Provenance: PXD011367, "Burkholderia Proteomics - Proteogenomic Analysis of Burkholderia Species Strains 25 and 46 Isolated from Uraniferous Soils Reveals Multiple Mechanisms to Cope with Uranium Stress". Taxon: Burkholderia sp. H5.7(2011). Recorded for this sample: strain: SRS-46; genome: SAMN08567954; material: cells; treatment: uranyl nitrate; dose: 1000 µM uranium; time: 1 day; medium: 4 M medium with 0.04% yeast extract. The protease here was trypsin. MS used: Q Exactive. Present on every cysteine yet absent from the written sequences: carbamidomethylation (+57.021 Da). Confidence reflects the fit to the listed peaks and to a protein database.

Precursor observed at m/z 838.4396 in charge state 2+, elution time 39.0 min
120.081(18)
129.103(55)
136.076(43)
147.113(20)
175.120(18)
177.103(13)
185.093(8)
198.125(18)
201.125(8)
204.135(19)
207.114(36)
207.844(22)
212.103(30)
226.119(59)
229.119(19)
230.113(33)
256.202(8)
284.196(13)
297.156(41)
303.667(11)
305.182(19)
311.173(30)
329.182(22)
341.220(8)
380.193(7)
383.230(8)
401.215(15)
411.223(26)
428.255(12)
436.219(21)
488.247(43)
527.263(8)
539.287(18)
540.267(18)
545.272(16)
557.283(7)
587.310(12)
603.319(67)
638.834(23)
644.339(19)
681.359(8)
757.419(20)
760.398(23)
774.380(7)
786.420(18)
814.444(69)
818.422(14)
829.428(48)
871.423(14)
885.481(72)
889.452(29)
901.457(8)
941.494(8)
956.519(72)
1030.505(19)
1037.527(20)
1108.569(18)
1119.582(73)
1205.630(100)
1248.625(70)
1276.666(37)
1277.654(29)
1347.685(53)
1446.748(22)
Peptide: QTVVEYAAGGIVSPER
Conf.: firm
Modifications: none | Chemical formula: C73H118N20O25 | Precursor error: +4.1 ppm | Backbone bonds with an ion: 12 of 15 | Precursor neutral mass: 1674.865 Da
Assigned peaks: 1119.582: y11; 956.519: y10; 885.481: y9; 1248.625: y12; 814.444: y8; 1347.685: y13; 829.428: prec-H2O++; 488.247: y4; 136.076: immonium Y; 230.113: b2; 311.173: b3-H2O; 212.103: b2-H2O; 411.223: b4-NH3; 329.182: b3; 757.419: y7; 229.119: internal VE; 540.267: b5-NH3; 539.287: b5-H2O; 175.120: y1; 401.215: y3; 587.310: y5; 428.255: b4; 185.093: internal SP; 201.125: internal TV